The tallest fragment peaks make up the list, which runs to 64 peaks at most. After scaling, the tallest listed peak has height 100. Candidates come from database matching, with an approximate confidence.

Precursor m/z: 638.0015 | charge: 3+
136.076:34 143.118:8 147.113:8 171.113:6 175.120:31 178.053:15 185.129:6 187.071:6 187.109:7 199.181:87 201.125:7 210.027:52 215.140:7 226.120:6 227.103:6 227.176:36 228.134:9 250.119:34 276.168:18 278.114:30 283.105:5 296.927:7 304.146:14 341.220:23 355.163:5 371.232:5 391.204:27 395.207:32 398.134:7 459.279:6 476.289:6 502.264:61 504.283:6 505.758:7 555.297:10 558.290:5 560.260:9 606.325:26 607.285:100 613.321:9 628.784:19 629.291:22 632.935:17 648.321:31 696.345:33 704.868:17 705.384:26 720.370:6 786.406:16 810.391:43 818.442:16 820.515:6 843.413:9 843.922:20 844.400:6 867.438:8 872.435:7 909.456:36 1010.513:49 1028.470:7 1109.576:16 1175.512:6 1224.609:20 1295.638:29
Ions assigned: y1 +R = 175.120 | y2 +T = 276.168 | y4 +PE = 502.264 | y6 +GH = 696.345 | y7 +N = 810.391 | y8 +V = 909.456 | y9 +T = 1010.513 | y9++ = 505.758 | y10 +V = 1109.576 | y10++ = 555.297 | y11 +D = 1224.609 | y12 +A = 1295.638 | y12++ = 648.321 | y13++ +L = 704.868 | y14++ +Y = 786.406 | y15++ +N = 843.413 | b2 +LL = 227.176 | b3 +N = 341.220 | b4 +Y = 504.283 | a2 = 199.181 | a4 = 476.289 | internal LA = 185.129 | internal AD = 187.071 | internal VT = 201.125 | internal PE = 227.103 | internal LN = 228.134 | internal NY-CO = 250.119 | internal NY = 278.114 | imm Y = 136.076
Top hit: LLNYLADVTVNGHPETR, 0.99
Theoretical neutral mass: 1910.9850 Da
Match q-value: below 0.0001
Measured neutral mass: 1910.983 Da

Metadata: The protein sample was treated with trypsin for digestion. These spectra were measured on Q Exactive.